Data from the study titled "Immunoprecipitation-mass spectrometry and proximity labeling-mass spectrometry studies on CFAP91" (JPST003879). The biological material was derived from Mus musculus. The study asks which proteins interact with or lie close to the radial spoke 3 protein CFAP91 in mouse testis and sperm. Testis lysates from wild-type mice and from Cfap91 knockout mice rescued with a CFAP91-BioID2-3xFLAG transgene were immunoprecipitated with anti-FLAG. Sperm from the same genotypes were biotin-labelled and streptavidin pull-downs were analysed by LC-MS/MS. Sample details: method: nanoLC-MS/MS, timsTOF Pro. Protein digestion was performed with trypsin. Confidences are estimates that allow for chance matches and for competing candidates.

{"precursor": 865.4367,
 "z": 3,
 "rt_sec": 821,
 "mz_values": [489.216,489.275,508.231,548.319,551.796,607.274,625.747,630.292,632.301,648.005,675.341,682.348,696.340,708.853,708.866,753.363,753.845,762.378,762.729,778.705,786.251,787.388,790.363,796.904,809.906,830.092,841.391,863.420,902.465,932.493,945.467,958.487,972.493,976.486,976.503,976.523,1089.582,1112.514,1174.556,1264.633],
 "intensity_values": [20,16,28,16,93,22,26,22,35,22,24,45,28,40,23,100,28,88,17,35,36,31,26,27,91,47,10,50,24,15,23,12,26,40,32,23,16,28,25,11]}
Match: none found
Neutral mass: 2593.288 Da